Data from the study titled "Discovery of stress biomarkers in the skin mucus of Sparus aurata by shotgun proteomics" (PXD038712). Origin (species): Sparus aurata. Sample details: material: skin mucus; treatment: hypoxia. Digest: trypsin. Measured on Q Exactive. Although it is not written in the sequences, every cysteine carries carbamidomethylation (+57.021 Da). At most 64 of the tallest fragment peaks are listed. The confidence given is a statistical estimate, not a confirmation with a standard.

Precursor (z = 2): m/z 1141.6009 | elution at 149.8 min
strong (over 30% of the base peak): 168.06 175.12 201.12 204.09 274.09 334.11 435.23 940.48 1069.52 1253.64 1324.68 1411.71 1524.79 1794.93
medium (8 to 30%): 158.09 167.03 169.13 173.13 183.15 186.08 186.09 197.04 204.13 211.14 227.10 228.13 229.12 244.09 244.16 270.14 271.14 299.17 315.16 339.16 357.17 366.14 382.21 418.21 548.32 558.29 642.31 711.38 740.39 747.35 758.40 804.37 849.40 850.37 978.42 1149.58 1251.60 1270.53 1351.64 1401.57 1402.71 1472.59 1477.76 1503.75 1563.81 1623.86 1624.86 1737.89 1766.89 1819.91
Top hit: SLSSLGNVISALAEGTAYIPYR
Posterior probability: 99%
Formula: C102H164N26O33; Explained intensity: 52%; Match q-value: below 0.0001; Order not fixed by the main ion series: S1-L2, S3-L5, L12-A13, G15-A17, P20-Y21
Fragment ions:
158.09	y1-NH3
173.13	a2
175.12	y1
183.15	int(IP-CO)
201.12	b2
211.14	int(IP)
270.14	b3-H2O
271.14	int(GNV)
357.17	b4-H2O
418.21	y3-NH3
435.23	y3
548.32	y4
642.31	b7-NH3
711.38	y5
740.39	b8-H2O
758.40	b8
940.48	y8
1069.52	y9
1253.64	y11
1324.68	y12
1411.71	y13
1524.79	y14
1623.86	y15
1624.86	y15 iso1
1737.89	y16
1794.93	y17